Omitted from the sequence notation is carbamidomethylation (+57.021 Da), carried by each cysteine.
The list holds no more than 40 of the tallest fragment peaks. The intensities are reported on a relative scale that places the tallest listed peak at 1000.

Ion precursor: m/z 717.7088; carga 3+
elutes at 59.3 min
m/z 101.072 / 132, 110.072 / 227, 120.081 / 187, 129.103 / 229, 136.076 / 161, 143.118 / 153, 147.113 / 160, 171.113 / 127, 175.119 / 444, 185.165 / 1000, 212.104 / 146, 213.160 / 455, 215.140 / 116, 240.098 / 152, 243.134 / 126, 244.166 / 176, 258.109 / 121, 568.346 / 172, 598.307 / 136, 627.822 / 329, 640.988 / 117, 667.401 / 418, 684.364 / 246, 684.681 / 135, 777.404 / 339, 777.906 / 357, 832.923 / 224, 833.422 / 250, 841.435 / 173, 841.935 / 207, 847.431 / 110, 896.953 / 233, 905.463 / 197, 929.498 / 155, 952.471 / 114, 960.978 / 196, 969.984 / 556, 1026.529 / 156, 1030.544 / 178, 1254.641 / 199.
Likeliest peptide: VLEQQWISHTFDHINKR
Reliability: confident, 99%
Mods: none; Elemental formula: C97H147N29O27; Error: +1.1 ppm; Bonds covered: 11 of 16; Species: Homo sapiens; Order taken from the database: S8-H9, F11-D12, H13-K16
Fragment assignments:
101.072 imm(Q)
110.072 imm(H)
120.081 imm(F)
175.119 y1
185.165 a2
213.160 b2
215.140 LE-28 internal
240.098 EQ-18 internal
243.134 LE internal
258.109 EQ internal
627.822 y10^2
667.401 y5
684.364 y11^2
777.404 y12^2
777.906 y12^2 iso1
832.923 y13-17^2
833.422 y13-17^2 iso1
841.435 y13^2
841.935 y13^2 iso1
896.953 y14-17^2
905.463 y14^2
929.498 y7
960.978 y15-18^2
969.984 y15^2
1026.529 y16^2
1030.544 y8
1254.641 y10

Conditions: Sample: Homo sapiens. Experimental condition: material: kidney tissue; method: LC-MS/MS, Q Exactive HF. Digestion protease: trypsin. Dissociation method: HCD.